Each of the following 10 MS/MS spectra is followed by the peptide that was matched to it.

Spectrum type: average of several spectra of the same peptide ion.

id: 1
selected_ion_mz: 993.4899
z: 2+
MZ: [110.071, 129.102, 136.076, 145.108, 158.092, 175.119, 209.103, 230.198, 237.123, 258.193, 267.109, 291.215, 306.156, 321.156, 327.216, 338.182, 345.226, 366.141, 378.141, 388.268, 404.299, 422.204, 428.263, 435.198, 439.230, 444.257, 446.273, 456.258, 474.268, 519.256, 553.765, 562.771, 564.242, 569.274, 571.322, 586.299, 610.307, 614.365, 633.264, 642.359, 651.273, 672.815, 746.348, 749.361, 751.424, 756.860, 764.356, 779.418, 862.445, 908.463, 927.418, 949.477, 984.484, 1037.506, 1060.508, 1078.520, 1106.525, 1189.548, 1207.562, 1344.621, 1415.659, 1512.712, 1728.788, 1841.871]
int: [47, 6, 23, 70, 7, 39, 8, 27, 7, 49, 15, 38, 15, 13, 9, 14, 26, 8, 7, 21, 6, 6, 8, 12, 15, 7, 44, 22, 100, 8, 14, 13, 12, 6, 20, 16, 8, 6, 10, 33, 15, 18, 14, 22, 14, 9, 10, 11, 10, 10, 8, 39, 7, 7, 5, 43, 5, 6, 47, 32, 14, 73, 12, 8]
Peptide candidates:
- [iTRAQ4plex]-LSEPAHEESIYFTYR 99%
Species: Plasmodium falciparum
Fragment ions: 110.071 imm H | 136.076 imm Y | 145.108 tag ion | 158.092 y1-17 | 175.119 y1 | 209.103 int(AH) | 230.198 a1 | 258.193 b1 | 267.109 int(HE) | 306.156 int(PAH) | 321.156 y2-17 | 327.216 b2-18 | 338.182 y2 | 345.226 b2 | 422.204 y3-17 | 435.198 int(EPAH) | 439.230 y3 | 446.273 a3 | 456.258 b3-18 | 474.268 b3 | 519.256 b8^2 | 553.765 b9-18^2 | 562.771 b9^2 | 564.242 int(PAHEE) | 569.274 y4-17 | 571.322 b4 | 586.299 y4 | 610.307 b10-18^2 | 614.365 a5 | 642.359 b5 | 651.273 int(PAHEES) | 672.815 y10^2 | 749.361 y5 | 751.424 a6 | 756.860 y12^2 | 779.418 b6 | 862.445 y6 | 908.463 b7 | 949.477 y7 | 984.484 p-18^2 | 1037.506 b8 | 1060.508 y8-18 | 1078.520 y8 | 1106.525 b9-18 | 1189.548 y9-18 | 1207.562 y9 | 1344.621 y10 | 1415.659 y11 | 1512.712 y12 | 1728.788 y14

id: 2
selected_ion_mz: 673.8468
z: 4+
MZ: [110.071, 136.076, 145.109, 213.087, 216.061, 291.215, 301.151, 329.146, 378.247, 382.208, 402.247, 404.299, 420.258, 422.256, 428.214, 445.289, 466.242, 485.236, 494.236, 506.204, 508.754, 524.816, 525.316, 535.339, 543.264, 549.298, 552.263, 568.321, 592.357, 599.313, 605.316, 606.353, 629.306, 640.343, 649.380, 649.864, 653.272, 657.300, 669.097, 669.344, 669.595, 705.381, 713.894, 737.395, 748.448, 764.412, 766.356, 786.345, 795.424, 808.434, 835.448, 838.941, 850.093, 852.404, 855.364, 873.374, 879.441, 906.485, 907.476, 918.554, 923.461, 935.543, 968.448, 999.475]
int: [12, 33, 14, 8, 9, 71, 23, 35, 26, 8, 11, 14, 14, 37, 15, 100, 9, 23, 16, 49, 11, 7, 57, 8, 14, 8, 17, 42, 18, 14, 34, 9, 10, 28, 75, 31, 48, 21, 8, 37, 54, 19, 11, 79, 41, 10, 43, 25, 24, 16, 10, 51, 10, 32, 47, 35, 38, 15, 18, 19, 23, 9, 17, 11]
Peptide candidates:
- [iTRAQ4plex]-MDDFILHSYQSYINK[iTRAQ4plex]EEK[iTRAQ4plex] 99%
Fragment ions: 110.071 imm H | 136.076 imm Y | 145.109 tag ion | 291.215 y1 | 402.247 y2-18 | 420.258 y2 | 506.204 b3 | 508.754 b7^2 | 524.816 y6^2 | 543.264 b8-18^2 | 549.298 y3 | 605.316 y12^3 | 606.353 y7^2 | 649.864 y8^2 | 653.272 b4 | 669.344 p-18^4 | 669.595 p-17^4 | 705.381 y9-17^2 | 713.894 y9^2 | 766.356 b5 | 795.424 y10^2 | 838.941 y11^2 | 879.441 b6 | 907.476 y12^2 | 935.543 y5

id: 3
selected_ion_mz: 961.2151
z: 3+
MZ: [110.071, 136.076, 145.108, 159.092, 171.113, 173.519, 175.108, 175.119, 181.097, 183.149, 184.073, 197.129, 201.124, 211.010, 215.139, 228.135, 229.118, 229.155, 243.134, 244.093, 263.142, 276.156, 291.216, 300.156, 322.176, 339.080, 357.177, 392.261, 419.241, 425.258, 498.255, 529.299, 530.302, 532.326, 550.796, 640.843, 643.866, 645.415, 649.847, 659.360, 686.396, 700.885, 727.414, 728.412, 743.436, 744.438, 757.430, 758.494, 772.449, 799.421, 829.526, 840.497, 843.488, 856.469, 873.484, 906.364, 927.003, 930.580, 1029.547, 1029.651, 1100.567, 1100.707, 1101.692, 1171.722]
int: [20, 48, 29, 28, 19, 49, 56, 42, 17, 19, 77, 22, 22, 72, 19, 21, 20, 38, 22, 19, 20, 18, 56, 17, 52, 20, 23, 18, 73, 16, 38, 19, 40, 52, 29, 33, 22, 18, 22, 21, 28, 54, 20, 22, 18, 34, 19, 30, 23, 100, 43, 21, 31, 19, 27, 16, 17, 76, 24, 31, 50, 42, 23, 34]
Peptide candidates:
- [iTRAQ4plex]-LHTYLAGEAPTLADLAAVTALLLPFR 99%
Fragment ions: 110.071 imm H | 136.076 imm Y | 145.108 tag ion | 171.113 int(AV) | 175.119 y1 | 197.129 int(TL-18) | 201.124 int(VT) | 215.139 int(TL) | 229.118 int(DL) | 300.156 int(LAD) | 419.241 y3 | 498.255 int(PTLAD) | 532.326 y4 | 550.796 b9^2 | 640.843 b11-18^2 | 645.415 y5 | 649.847 b11^2 | 659.360 b4 | 758.494 y6 | 772.449 b5 | 799.421 b14^2 | 829.526 y7 | 843.488 b6 | 927.003 b17^2 | 930.580 y8 | 1029.547 b8 | 1029.651 y9 | 1171.722 y11

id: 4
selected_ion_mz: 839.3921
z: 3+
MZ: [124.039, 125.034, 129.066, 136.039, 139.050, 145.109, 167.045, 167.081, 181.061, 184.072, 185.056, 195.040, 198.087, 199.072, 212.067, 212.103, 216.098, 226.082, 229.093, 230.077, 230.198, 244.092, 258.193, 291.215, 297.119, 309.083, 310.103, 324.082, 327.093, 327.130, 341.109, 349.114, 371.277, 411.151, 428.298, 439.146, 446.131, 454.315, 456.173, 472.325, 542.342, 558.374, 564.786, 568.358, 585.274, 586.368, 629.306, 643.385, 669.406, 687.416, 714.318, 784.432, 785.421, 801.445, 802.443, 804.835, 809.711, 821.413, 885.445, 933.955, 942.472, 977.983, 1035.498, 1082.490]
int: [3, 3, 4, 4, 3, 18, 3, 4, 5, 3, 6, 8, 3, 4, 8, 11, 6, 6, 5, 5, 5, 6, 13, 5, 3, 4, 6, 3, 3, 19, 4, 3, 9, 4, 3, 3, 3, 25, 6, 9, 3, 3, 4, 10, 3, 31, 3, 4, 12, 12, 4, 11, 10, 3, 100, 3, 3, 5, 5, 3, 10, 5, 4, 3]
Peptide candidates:
- [iTRAQ4plex]-ILTNTDPNDEVERQNADNNEA 99%
Species: Plasmodium falciparum
Fragment ions: 145.109 tag ion | 198.087 int(TN-18) | 212.103 int(PN) | 216.098 int(TN) | 226.082 int(NE-18) | 229.093 int(NN) | 230.077 int(ND) | 230.198 a1 | 244.092 int(NE) | 258.193 b1 | 327.130 int(DPN) | 371.277 b2 | 454.315 b3-18 | 456.173 int(PNDE) | 472.325 b3 | 558.374 a4 | 568.358 b4-18 | 586.368 b4 | 669.406 b5-18 | 687.416 b5 | 784.432 b6-18 | 785.421 b6-17 | 802.443 b6 | 821.413 b13^2 | 885.445 b14^2 | 933.955 b15-17^2 | 942.472 b15^2 | 977.983 b16^2 | 1035.498 b17^2

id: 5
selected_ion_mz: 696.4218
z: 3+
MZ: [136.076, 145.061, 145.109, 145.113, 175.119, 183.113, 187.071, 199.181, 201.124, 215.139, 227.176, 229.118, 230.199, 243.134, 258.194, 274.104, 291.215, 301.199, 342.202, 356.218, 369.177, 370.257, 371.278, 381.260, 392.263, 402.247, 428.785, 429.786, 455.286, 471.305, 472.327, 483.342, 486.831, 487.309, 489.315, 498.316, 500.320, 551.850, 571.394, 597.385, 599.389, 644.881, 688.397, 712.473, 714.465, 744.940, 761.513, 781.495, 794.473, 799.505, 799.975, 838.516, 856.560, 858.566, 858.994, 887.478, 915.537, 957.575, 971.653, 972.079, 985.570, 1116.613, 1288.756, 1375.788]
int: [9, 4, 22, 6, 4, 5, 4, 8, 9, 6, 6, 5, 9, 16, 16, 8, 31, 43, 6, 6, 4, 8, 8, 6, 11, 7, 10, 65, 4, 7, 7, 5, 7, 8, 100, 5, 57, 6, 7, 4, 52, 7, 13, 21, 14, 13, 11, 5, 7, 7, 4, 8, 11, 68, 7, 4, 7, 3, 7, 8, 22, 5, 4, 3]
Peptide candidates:
- [iTRAQ4plex]-LLEVLSGEMLPK[iTRAQ4plex]PTK[iTRAQ4plex] 99%
Fragment ions: 145.061 int(SG) | 145.109 tag ion | 183.113 int(LS-18) | 187.071 int(GE) | 201.124 int(LS) | 215.139 int(LE-28) | 229.118 int(EV) | 230.199 a1 | 243.134 int(LE) | 258.194 b1 | 274.104 int(SGE) | 291.215 y1 | 342.202 int(LEV) | 370.257 int(PK[iTRAQ4plex]) | 371.278 b2 | 381.260 y4^2 | 392.263 y2 | 429.786 y5^2 | 455.286 int(LEVL) | 471.305 y3-18 | 472.327 a3 | 483.342 int(LPK[iTRAQ4plex]) | 489.315 y3 | 500.320 b3 | 551.850 y7^2 | 571.394 a4 | 599.389 b4 | 644.881 y9^2 | 688.397 y10^2 | 712.473 b5 | 744.940 y11^2 | 761.513 y4 | 781.495 b6-18 | 794.473 y12^2 | 799.505 b6 | 799.975 b12^2 | 838.516 b7-18 | 858.566 y5 | 858.994 y13^2 | 915.537 y14^2 | 957.575 a8 | 971.653 y6 | 985.570 b8 | 1116.613 b9 | 1288.756 y9 | 1375.788 y10

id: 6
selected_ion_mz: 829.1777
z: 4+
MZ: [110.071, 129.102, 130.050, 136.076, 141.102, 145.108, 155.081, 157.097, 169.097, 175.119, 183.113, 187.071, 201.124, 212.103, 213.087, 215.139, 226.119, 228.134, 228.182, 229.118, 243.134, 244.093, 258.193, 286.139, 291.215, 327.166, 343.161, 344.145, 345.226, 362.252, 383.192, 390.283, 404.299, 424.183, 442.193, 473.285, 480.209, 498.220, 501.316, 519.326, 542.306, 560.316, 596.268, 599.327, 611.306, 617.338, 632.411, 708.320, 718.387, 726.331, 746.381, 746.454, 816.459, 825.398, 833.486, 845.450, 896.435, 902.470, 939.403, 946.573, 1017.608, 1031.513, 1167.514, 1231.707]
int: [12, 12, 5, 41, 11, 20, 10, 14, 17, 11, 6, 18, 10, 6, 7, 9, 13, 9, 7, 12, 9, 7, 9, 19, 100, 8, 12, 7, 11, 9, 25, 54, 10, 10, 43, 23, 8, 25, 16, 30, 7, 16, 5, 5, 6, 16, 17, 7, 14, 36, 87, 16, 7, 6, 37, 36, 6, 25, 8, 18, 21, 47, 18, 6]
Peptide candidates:
- [iTRAQ4plex]-LSQSGEVGEPAGTDPGLDDLDVALSNLEVK[iTRAQ4plex] 99%
Fragment ions: 129.102 int(VG-28) | 141.102 int(PA-28) | 145.108 tag ion | 155.081 int(PG) | 157.097 int(VG) | 169.097 int(PA) | 183.113 int(LS-18) | 187.071 int(GE) | 201.124 int(LS) | 213.087 int(DP) | 215.139 int(LE-28) | 226.119 int(PAG) | 228.134 int(NL) | 229.118 int(EV) | 243.134 int(LE) | 258.193 b1 | 286.139 int(GEV) | 291.215 y1 | 327.166 int(PAGT) | 343.161 int(GEVG) | 344.145 int(LDD) | 345.226 b2 | 383.192 int(VGEP) | 390.283 y2 | 442.193 int(PAGTD) | 473.285 b3 | 498.220 int(PGLDD) | 501.316 y3-18 | 519.326 y3 | 542.306 b4-18 | 560.316 b4 | 599.327 b5-18 | 611.306 int(PGLDDL) | 617.338 b5 | 632.411 y4 | 718.387 a6 | 746.381 b6 | 746.454 y5 | 816.459 y6-17 | 833.486 y6 | 845.450 b7 | 902.470 b8 | 946.573 y7 | 1017.608 y8 | 1031.513 b9 | 1231.707 y10

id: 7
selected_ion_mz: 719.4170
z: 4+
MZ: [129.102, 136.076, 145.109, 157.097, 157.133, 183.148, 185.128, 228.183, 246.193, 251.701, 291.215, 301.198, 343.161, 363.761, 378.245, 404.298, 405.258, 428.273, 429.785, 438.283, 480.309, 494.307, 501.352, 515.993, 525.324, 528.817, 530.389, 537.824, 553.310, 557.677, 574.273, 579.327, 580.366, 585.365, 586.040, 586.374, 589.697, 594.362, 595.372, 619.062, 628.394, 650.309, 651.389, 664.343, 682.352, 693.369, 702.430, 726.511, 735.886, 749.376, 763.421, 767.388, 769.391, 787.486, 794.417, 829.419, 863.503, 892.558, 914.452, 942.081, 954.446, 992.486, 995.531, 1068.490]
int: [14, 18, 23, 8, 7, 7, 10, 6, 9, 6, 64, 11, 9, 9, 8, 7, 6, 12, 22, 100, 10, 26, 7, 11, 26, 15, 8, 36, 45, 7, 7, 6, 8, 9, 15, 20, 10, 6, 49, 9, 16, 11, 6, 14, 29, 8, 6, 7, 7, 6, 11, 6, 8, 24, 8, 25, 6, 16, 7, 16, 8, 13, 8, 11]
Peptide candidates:
- [iTRAQ4plex]-LK[iTRAQ4plex]LTNESLNK[iTRAQ4plex]PLVYFEDFK[iTRAQ4plex] 99%
Species: Plasmodium falciparum
Fragment ions: 136.076 imm Y | 145.109 tag ion | 291.215 y1 | 363.761 b4-18^2 | 429.785 b5^2 | 438.283 y2 | 494.307 b6^2 | 525.324 b10^3 | 528.817 b7-18^2 | 530.389 b2 | 537.824 b7^2 | 553.310 y3 | 557.677 b11^3 | 585.365 b8-18^2 | 594.362 b8^2 | 595.372 b12^3 | 628.394 b13^3 | 651.389 b9^2 | 664.343 y4-18 | 682.352 y4 | 726.511 b4-18 | 749.376 int(PLVYFE) | 787.486 b10^2 | 829.419 y5 | 892.558 b12^2 | 942.081 b13^2 | 992.486 y6

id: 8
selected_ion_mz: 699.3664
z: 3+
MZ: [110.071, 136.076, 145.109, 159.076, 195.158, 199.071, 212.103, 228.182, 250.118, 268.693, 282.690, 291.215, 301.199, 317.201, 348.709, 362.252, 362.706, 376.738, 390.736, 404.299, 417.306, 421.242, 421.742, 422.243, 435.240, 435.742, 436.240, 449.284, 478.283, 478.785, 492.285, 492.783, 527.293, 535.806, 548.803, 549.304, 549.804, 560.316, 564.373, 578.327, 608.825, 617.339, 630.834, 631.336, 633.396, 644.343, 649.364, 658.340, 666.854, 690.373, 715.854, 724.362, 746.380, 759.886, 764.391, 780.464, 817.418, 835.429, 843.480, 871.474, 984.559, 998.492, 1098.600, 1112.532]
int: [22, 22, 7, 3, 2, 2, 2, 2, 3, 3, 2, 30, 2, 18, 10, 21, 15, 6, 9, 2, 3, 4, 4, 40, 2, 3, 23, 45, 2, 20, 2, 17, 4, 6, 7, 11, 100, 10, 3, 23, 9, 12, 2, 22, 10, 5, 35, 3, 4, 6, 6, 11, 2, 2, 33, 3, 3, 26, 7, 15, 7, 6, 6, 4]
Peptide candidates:
- [iTRAQ4plex]-K[iTRAQ4plex]FC[Carbamidomethyl]FINYADAESAK[iTRAQ4plex] 99%
Fragment ions: 136.076 imm Y | 145.109 tag ion | 159.076 int(SA) | 282.690 b2^2 | 291.215 y1 | 362.252 y2 | 362.706 b3^2 | 417.306 b1 | 436.240 b4^2 | 449.284 y3 | 492.783 b5^2 | 549.804 b6^2 | 560.316 y4-18 | 564.373 b2 | 578.327 y4 | 631.336 b7^2 | 649.364 y5 | 658.340 b8-17^2 | 666.854 b8^2 | 715.854 b9-17^2 | 724.362 b9^2 | 746.380 y6-18 | 759.886 b10^2 | 764.391 y6 | 817.418 y7-18 | 835.429 y7 | 843.480 a4 | 871.474 b4 | 984.559 b5 | 998.492 y8 | 1098.600 b6 | 1112.532 y9

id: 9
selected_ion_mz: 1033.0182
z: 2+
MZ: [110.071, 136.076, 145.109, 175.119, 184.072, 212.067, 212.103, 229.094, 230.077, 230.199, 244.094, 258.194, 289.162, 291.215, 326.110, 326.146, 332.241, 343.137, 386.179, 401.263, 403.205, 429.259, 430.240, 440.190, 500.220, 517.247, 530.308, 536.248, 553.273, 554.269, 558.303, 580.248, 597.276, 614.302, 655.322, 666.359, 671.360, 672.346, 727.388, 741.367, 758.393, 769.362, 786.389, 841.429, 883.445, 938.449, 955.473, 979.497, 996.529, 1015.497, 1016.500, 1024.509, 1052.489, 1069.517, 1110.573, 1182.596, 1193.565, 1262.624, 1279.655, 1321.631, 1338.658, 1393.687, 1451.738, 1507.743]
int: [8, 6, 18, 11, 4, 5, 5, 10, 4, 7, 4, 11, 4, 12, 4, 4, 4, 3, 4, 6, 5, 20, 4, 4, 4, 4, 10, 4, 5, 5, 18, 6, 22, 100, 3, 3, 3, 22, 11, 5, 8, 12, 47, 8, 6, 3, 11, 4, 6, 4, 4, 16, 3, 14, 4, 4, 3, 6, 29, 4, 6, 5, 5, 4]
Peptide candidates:
- [iTRAQ4plex]-LGNENNPLNNNIPNNNR 99%
Fragment ions: 145.109 tag ion | 175.119 y1 | 212.103 int(NP) | 229.094 int(NN) | 230.199 a1 | 244.094 int(NE) | 258.194 b1 | 289.162 y2 | 326.146 int(NNP) | 343.137 int(NNN) | 386.179 y3-17 | 401.263 a3 | 403.205 y3 | 429.259 b3 | 440.190 int(PNNN) | 500.220 y4-17 | 517.247 y4 | 530.308 a4 | 553.273 int(PLNNN) | 558.303 b4 | 597.276 y5-17 | 614.302 y5 | 655.322 b5-17 | 666.359 int(PLNNNI) | 672.346 b5 | 727.388 y6 | 758.393 a6 | 769.362 b6-17 | 786.389 b6 | 841.429 y7 | 883.445 b7 | 938.449 y8-17 | 955.473 y8 | 979.497 b8-17 | 996.529 b8 | 1024.509 p-17^2 | 1052.489 y9-17 | 1069.517 y9 | 1110.573 b9 | 1182.596 y10 | 1262.624 y11-17 | 1279.655 y11 | 1321.631 b11-17 | 1338.658 b11 | 1393.687 y12 | 1451.738 b12 | 1507.743 y13

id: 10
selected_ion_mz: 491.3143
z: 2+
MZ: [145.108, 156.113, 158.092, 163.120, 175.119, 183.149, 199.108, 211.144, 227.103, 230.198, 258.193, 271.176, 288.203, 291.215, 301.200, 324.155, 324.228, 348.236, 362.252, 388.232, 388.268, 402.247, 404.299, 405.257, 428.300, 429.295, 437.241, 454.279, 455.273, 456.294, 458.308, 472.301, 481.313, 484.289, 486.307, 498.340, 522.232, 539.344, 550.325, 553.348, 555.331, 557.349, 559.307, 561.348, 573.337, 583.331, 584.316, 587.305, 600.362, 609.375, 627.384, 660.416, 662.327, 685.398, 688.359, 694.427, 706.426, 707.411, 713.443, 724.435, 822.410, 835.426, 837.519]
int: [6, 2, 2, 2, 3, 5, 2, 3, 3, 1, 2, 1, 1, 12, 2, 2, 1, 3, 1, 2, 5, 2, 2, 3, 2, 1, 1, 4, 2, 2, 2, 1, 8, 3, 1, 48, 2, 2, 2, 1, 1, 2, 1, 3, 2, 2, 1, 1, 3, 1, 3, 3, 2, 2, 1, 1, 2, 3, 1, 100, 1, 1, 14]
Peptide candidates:
- [iTRAQ4plex]-IPEPIIR 98%
Fragment ions: 145.108 tag ion | 158.092 y1-17 | 175.119 y1 | 183.149 int(PI-28) | 199.108 int(PE-28) | 211.144 int(PI) | 227.103 int(PE) | 230.198 a1 | 258.193 b1 | 271.176 y2-17 | 288.203 y2 | 324.155 int(PEP) | 324.228 int(PII) | 437.241 int(PEPI) | 456.294 a3 | 481.313 y4-17 | 484.289 b3 | 498.340 y4 | 550.325 int(PEPII) | 609.375 y5-18 | 627.384 y5 | 694.427 b5 | 706.426 y6-18 | 707.411 y6-17 | 724.435 y6

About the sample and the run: Sample from Plasmodium falciparum. The fragmentation method was HCD.